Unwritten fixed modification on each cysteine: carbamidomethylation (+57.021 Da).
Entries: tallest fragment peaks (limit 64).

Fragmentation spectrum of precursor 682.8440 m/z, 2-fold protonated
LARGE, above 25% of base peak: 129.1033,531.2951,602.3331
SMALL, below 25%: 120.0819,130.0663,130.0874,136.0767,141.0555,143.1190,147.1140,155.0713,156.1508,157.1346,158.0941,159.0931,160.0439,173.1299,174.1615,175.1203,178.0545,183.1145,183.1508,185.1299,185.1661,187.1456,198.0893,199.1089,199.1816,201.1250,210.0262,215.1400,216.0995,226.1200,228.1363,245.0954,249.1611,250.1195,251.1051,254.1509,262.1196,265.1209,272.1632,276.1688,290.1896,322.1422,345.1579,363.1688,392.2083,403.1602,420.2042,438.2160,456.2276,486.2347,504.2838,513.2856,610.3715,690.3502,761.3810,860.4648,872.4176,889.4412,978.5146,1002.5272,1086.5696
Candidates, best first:
- FNTIQAADIDTR | 0.90
Theoretical neutral mass: 1363.6732 Da; Share of listed intensity explained: 14%; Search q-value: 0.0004; Neutral mass: 1363.673 Da; Cleavage: one end was not made by the enzyme; Residues the ladder does not order: F1-N2, A7-D8, I9-D10
Ions assigned: 120.08 Imm-F, 276.17 y2, 175.12 y1, 889.44 y8, 262.12 b2, 761.38 y7, 690.35 y6, 345.16 b3-H2O, 504.28 y4, 363.17 b3, 872.42 y8-NH3, 1002.53 y9, 158.09 y1-NH3, 245.10 b2-NH3

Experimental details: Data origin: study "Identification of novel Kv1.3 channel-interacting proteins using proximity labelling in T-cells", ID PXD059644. The specimen is from Homo sapiens. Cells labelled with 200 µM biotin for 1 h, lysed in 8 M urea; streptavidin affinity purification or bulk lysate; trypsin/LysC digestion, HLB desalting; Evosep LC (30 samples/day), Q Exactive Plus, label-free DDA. Proteins were subjected to digestion with trypsin. Multiply charged fragments may be listed at their singly charged m/z, since the data were charge-deconvoluted.